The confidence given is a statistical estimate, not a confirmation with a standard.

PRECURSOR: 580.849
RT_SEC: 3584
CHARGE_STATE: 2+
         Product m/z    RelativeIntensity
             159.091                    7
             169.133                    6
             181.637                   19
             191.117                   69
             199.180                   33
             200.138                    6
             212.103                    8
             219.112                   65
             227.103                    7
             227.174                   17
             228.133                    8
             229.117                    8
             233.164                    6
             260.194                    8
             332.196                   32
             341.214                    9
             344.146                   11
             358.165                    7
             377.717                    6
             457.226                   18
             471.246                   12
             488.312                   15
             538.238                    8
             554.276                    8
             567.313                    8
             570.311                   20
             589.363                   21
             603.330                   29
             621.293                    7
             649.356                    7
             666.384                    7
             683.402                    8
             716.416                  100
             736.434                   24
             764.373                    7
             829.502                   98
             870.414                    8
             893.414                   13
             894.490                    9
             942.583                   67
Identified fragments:
260.194,y2
488.312,y4
603.330,y5
716.416,y6
829.502,y7
942.583,y8
219.112,b2
332.196,b3
191.117,a2
199.180,internal II-CO
227.174,internal II
229.117,internal LD
344.146,internal DEV
457.226,internal LDEV
471.246,internal ILDE
Candidates:
1. AFIILDEVIK, very strong, 99%
Theoretical neutral mass: 1159.6853 Da
Intensity explained: 71%
Bonds covered: 6 of 9
Protein's organism: Saccharomyces cerevisiae
Termini: one end was not made by the enzyme

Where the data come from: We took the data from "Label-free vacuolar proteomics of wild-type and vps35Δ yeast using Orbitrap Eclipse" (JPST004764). The sample was sourced from Saccharomyces cerevisiae. The study asks which proteins, especially retromer cargoes, accumulate in the vacuole when the retromer subunit Vps35 is missing. Vacuoles were isolated from wild-type and vps35 deletion budding yeast grown to stationary phase and compared by label-free proteomics. Conditions of this sample: strain: BY4741; material: isolated vacuoles; genotype: wild type; time: stationary phase. Enzyme used for proteolysis: trypsin. The measurements used Orbitrap Eclipse as the mass spectrometer and HCD for fragmentation.